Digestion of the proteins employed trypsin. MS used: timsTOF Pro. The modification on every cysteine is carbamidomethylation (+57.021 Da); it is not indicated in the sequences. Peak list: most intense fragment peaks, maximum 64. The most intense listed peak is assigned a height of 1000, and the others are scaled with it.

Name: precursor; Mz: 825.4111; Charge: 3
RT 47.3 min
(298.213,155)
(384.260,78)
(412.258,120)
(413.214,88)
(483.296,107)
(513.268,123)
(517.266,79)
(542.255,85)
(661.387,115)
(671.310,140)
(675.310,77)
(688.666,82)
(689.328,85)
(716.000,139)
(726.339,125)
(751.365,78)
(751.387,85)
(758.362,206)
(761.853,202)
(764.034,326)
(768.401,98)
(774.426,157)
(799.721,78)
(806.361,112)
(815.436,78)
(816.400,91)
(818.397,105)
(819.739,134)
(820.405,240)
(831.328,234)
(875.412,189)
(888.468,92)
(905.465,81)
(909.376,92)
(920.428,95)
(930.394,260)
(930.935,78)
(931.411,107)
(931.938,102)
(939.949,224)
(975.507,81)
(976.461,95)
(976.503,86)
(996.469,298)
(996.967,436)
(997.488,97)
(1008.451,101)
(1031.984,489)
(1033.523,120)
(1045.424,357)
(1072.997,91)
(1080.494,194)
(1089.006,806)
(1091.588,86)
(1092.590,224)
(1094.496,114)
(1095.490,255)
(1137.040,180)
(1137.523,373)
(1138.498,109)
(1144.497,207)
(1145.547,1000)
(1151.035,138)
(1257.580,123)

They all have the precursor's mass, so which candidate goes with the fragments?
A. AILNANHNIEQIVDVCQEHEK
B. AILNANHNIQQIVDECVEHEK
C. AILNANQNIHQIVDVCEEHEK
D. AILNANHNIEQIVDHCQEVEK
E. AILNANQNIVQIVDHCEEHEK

It's C: AILNANQNIHQIVDVCEEHEK.

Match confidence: 99%
Ion assignments: 413.214 y3; 542.255 y4; 671.310 y5; 831.328 y6; 930.394 y7; 1045.424 y8; 1144.497 y9; 1257.580 y10; 761.853 y12 2+; 818.397 y13 2+; 875.412 y14 2+; 996.469 y16 2+; 1031.984 y17 2+; 1089.006 y18 2+; 726.339 y18 3+; 1145.547 y19 2+; 764.034 y19 3+; 298.213 b3; 412.258 b4; 483.296 b5; 930.935 y15-NH3 2+; 1080.494 y18-NH3 2+; 1137.040 y19-NH3 2+; 384.260 a4; 819.739 parent-NH3 3+; 996.967 y16 2+ M+1